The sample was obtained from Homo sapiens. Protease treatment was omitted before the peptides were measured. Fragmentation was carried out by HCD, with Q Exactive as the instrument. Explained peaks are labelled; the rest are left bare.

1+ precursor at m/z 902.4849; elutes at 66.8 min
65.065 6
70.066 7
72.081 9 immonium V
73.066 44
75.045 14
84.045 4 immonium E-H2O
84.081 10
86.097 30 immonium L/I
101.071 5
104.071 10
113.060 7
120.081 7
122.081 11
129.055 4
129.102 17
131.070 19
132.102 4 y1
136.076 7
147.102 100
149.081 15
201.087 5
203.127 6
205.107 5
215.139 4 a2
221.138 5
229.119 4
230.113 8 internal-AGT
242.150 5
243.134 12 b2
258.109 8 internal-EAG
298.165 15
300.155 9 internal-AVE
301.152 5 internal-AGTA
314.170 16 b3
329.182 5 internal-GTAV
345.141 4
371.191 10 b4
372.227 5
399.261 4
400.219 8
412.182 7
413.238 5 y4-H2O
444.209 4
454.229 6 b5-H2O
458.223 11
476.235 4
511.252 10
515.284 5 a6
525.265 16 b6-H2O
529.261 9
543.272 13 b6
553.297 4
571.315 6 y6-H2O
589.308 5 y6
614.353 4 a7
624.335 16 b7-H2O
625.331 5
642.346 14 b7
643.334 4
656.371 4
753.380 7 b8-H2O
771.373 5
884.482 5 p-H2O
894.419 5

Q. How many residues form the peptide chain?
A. 9 residues in total.

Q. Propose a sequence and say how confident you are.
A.
* LEAGTAVEL (prob. 0.90)

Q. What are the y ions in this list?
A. y1 and y6.

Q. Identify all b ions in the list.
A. b2, b3, b4, b6 and b7.

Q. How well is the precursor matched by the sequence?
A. Computed m/z 902.4829, giving +2.2 ppm error.

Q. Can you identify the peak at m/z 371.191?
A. At m/z 371.191 the ion is b4, which denotes the first 4 residues (LEAG), charge 1+.